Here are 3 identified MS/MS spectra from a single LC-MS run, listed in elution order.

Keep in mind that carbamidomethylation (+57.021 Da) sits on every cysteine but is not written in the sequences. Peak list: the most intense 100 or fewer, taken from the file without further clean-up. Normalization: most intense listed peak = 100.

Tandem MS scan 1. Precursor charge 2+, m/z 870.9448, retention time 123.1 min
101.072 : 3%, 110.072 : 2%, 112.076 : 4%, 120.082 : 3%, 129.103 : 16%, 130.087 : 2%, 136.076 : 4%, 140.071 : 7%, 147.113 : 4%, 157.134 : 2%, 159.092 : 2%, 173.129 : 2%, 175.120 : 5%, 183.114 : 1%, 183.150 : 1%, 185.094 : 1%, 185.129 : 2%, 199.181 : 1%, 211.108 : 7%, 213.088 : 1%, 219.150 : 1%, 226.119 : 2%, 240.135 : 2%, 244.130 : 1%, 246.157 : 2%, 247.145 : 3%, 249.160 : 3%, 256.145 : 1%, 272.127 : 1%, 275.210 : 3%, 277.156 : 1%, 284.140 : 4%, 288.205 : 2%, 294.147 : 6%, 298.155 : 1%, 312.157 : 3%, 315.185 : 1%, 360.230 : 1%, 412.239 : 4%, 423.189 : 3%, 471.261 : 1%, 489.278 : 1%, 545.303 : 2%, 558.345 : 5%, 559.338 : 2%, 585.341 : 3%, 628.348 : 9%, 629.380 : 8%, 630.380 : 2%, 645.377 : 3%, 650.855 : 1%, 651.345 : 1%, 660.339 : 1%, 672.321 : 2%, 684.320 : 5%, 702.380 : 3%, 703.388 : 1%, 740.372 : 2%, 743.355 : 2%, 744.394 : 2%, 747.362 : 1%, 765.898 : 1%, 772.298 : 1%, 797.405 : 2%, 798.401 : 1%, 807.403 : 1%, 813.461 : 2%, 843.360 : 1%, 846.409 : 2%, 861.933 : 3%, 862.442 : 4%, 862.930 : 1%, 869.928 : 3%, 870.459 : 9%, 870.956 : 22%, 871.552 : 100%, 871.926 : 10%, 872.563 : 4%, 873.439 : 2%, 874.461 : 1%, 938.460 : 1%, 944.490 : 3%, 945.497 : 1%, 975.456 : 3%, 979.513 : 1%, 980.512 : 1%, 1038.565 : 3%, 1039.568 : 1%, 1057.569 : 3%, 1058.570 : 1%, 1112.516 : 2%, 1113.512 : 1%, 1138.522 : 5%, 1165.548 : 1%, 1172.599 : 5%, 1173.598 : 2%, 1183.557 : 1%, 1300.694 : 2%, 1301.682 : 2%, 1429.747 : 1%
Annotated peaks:
ion	m/z
y1 +K	147.113
y2 +K	275.210
y4 +PW	558.345
y5 +A	629.380
y7 +ED	873.439
y8 +A	944.490
y9 +L	1057.569
y10 +D	1172.599
y11 +K	1300.694
y11^2	650.855
y12 +E	1429.747
y13^2 +T	765.898
b1 +(ac)-P	140.071
b2 +A	211.108
b3 +T	312.157
b6 +EKD	684.320
b7 +L	797.405
b10 +AED	1112.516
b11 +A	1183.557
y1-H2O	129.103
y1-NH3	130.087
b3-H2O	294.147
b4-H2O	423.189
b11-H2O	1165.548
a1	112.076
a2	183.114
prec-H2O^2	861.933
prec-NH3^2	862.442
LA-CO internal	157.134
LA internal	185.129
KD internal	244.130
PW-CO internal	256.145
PW internal	284.140
WK internal	315.185
PWK internal	412.239
imm. W	159.092
y5 isotope	630.380
b7 isotope	798.401
y8 isotope	945.497
y9 isotope	1058.570
b10 isotope	1113.512
y10 isotope	1173.598
First choice: (ac)-PATEKDLAEDAPWKK
Confidence: very high
Precursor mass error: +1.2 ppm
Matched intensity: 34%
Protein's organism: Homo sapiens
Measured neutral mass: 1739.875 Da
Order not shown by the fragments: E9-D10, P12-W13

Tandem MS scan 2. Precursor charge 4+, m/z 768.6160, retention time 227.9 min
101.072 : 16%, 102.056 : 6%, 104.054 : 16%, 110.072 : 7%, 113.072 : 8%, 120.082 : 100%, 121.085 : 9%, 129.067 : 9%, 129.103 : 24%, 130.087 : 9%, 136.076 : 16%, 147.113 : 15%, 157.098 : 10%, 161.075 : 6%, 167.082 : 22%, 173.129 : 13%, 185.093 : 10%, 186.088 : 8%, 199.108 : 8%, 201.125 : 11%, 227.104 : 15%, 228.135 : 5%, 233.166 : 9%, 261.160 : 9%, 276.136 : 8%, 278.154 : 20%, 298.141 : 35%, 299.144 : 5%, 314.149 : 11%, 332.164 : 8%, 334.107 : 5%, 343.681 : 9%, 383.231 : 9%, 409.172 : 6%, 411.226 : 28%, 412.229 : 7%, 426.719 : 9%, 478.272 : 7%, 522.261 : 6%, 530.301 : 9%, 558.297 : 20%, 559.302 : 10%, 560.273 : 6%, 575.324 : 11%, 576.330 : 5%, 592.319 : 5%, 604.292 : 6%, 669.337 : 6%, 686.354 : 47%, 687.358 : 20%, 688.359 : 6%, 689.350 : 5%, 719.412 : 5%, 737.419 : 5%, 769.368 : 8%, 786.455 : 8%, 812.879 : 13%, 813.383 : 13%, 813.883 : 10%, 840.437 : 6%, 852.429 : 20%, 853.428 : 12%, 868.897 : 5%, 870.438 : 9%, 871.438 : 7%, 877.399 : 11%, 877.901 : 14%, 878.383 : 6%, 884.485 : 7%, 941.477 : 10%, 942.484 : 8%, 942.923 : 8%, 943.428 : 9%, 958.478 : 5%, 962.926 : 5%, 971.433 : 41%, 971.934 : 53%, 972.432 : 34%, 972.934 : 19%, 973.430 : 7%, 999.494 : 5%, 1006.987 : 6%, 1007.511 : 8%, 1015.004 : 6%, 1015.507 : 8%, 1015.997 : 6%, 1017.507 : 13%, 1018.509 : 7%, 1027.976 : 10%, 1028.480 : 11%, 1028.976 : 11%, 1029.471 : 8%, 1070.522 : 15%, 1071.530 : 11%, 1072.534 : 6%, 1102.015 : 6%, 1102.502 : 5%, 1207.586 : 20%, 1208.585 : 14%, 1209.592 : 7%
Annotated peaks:
ion	m/z
y1 +K	147.113
y2 +M	278.154
y4 +SI	478.272
y5 +N	592.319
y7 +TF	840.437
y8 +T	941.477
y9 +E	1070.522
y10 +H	1207.586
y10^2	604.292
y12^2 +GI	689.350
y14^2 +SC	812.879
y15^2 +E	877.399
y16^2 +M	942.923
y17^2 +G	971.433
y18^2 +L	1027.976
b2 +PE	227.104
b3 +A	298.141
b4 +L	411.226
b5 +F	558.297
b6 +Q	686.354
b8 +PS	870.438
b9 +F	1017.507
y1-H2O	129.103
y1-NH3	130.087
y15-NH3^2	868.897
b8-H2O	852.429
b9-H2O	999.494
a2	199.108
a4	383.231
a5	530.301
PS-CO internal	157.098
PS-H2O internal	167.082
SI-CO internal	173.129
PS internal	185.093
SI internal	201.125
LF-CO internal	233.166
LF internal	261.160
FQ internal	276.136
PSF-H2O internal	314.149
PSF internal	332.164
imm. Q	101.072
imm. E	102.056
imm. M	104.054
imm. H	110.072
imm. F	120.082
imm. F isotope	121.085
b3 isotope	299.144
b4 isotope	412.229
b5 isotope	559.302
b6 isotope	687.358
b6 2nd isotope	688.359
y14^2 isotope	813.383
y14^2 2nd isotope	813.883
b8-H2O isotope	853.428
b8 isotope	871.438
y15^2 isotope	877.901
y8 isotope	942.484
y16^2 isotope	943.428
y17^2 isotope	971.934
y17^2 2nd isotope	972.432
y17^2 3rd isotope	972.934
b9 isotope	1018.509
y18^2 isotope	1028.480
y18^2 2nd isotope	1028.976
y18^2 3rd isotope	1029.471
y9 isotope	1071.530
y9 2nd isotope	1072.534
y10 isotope	1208.585
y10 2nd isotope	1209.592
First choice: PEALFQPSFLGMESCGIHETTFNSIMK
Confidence: very high
Precursor mass error: +3.6 ppm
Matched intensity: 82%
Measured neutral mass: 3070.435 Da
Order not shown by the fragments: P1-E2, P7-S8, S14-C15, G16-I17, T21-F22, S24-I25

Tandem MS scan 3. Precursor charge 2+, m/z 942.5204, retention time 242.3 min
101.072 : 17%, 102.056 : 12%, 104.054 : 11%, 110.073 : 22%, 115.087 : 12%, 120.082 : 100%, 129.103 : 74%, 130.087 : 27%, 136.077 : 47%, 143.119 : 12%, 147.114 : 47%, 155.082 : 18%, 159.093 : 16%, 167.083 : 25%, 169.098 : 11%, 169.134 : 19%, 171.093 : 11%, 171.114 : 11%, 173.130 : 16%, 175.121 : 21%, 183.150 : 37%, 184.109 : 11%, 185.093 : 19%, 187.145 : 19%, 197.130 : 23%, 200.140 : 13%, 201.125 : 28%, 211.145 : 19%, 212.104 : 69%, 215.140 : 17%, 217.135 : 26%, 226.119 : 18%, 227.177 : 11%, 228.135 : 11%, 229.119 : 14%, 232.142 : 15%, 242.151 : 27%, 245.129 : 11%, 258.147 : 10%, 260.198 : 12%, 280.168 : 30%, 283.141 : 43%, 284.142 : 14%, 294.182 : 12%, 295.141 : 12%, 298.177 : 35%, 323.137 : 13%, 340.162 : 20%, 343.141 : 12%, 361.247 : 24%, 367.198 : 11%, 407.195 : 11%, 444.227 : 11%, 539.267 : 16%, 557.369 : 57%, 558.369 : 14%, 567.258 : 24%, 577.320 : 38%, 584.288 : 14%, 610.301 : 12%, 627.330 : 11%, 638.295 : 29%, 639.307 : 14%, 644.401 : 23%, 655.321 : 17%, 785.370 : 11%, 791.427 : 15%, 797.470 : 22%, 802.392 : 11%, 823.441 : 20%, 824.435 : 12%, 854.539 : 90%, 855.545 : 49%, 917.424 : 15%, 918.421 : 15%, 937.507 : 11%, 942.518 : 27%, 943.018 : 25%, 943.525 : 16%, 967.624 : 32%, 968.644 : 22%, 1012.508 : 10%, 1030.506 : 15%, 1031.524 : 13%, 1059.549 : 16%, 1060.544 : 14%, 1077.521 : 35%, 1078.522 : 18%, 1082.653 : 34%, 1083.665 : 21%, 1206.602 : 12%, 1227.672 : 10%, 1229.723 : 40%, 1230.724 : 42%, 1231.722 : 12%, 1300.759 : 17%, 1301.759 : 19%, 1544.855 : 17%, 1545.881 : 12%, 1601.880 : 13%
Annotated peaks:
ion	m/z
y1 +K	147.114
y2 +I	260.198
y3 +T	361.247
y5 +PV	557.369
y6 +S	644.401
y8 +PL	854.539
y9 +L	967.624
y10 +D	1082.653
y11 +F	1229.723
y12 +A	1300.759
b2 +PN	212.104
b3 +A	283.141
b4 +G	340.162
b6 +PF	584.288
b7 +A	655.321
b8 +F	802.392
b9 +D	917.424
b10 +L	1030.506
y1-H2O	129.103
y1-NH3	130.087
b4-NH3	323.137
b6-NH3	567.258
b7-NH3	638.295
b8-NH3	785.370
a2	184.109
a7	627.330
prec^2	942.518
GP internal	155.082
SP-H2O internal	167.083
PV-CO internal	169.134
LS-CO internal	173.130
LP-CO internal	183.150
SP internal	185.093
TI-CO internal	187.145
PV internal	197.130
LS internal	201.125
LP internal	211.145
TI internal	215.140
PF-CO internal	217.135
AGP internal	226.119
DL internal	229.119
PF internal	245.129
PLS-H2O internal	280.168
PLS internal	298.177
imm. F	120.082
b3 isotope	284.142
y5 isotope	558.369
y8 isotope	855.545
b9 isotope	918.421
prec^2 isotope	943.018
prec^2 2nd isotope	943.525
y10 isotope	1083.665
y11 isotope	1230.724
y11 2nd isotope	1231.722
y12 isotope	1301.759
First choice: PNAGPFAFDLPLSPVTIK
Confidence: very high
Precursor mass error: +3.7 ppm
Matched intensity: 68%
Protein's organism: Homo sapiens
Measured neutral mass: 1883.026 Da
Order not shown by the fragments: P1-N2, P5-F6, P11-L12, P14-V15

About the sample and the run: Organism of origin: Homo sapiens. Experimental condition: material: cell line; strain: IOSE397. Fragmentation technique: HCD.